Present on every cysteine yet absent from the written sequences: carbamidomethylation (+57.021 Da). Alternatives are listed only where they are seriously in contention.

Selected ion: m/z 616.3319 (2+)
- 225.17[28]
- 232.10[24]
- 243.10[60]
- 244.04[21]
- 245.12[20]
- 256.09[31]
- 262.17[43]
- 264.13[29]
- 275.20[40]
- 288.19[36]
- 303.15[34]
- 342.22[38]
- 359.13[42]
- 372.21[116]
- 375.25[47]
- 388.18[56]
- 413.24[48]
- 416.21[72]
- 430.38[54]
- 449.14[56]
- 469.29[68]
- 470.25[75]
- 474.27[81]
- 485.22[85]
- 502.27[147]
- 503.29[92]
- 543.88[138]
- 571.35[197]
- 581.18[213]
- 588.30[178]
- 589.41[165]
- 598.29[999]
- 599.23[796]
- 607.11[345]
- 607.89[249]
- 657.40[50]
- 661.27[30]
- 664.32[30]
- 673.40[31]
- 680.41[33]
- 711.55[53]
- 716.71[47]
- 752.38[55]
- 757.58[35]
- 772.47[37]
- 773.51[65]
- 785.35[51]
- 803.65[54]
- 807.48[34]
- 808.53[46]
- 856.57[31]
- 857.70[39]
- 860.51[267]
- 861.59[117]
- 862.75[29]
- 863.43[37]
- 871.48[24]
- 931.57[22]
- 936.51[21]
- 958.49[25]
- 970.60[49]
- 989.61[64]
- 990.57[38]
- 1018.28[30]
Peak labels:
mz,ion
225.17,b2-H2O
243.10,b2
262.17,y2
372.21,b3
375.25,y3
469.29,b4
474.27,y4
607.11,precursor-H2O^2
860.51,y8
861.59,y8 iso1
970.60,b9
989.61,y9
990.57,y9 iso1
Candidate: (+27.99)-TIEPAAFVLDK (prob. 75%); else T(+27.99)IEPAAFVLDK (prob. 15%)
The site of the modification is ambiguous.
Protein's organism: Saccharomyces cerevisiae | Measured neutral mass: 1230.649 Da

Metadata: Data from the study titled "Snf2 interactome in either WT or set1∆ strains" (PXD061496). In terms of species, the sample is from Saccharomyces cerevisiae. Recorded for this sample: material: Snf2-GFP affinity purification; extract: GFP nanobody pull-down, in-gel trypsin digest. The digest was prepared with trypsin. Spectra were acquired on Orbitrap Fusion. The fragment scans are low resolution (about ±0.5 m/z).